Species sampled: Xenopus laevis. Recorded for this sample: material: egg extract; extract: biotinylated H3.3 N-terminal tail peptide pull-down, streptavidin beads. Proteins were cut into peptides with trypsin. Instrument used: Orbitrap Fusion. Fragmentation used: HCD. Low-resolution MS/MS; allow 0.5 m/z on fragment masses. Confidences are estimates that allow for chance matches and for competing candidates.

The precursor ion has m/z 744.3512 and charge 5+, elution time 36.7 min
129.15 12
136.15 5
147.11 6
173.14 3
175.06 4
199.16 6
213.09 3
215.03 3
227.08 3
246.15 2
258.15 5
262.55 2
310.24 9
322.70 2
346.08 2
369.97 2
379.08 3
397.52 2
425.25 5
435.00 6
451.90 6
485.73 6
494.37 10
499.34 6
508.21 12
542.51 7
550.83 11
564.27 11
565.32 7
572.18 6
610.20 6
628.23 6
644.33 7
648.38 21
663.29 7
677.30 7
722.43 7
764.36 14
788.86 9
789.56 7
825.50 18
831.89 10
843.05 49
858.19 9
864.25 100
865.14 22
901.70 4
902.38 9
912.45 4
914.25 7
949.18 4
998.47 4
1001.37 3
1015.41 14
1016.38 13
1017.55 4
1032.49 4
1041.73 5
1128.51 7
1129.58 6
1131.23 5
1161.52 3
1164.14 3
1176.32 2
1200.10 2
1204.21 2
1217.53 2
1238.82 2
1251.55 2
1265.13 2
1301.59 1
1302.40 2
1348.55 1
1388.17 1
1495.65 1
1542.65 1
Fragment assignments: 175.06 (y1 +R) | 246.15 (y2 +A) | 564.27 (y6) | 677.30 (y7 +I) | 764.36 (y8 +S) | 1032.49 (y10 +HM) | 1161.52 (y11 +E) | 788.86 (y21 3+) | 831.89 (y22 3+ +E) | 258.15 (b2 +KE) | 644.33 (b5 +KEE) | 322.70 (b5 2+) | 902.38 (b7 +EE) | 1015.41 (b8 +L) | 508.21 (b8 2+) | 1128.51 (b9 +L) | 912.45 (b15 2+) | 858.19 (y23-H2O 3+) | 998.47 (b8-NH3) | 864.25 (y23 3+ or b14 2+) | 1129.58 (b9 isotope)
Top hit: KEKEEEELLPESERPEM(ox)LSEQEHMSISGSSAR
Conf.: probable, 95%
PTMs: oxidation on M17
Theoretical neutral mass: 3716.7145 Da
Error: +1.4 ppm
Cleavages seen: 15 of 31
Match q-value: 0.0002
Order not fixed by the main ion series: K1-E2, K3-E5, S12-P15, E16-Q21, H23-M24, S27-S30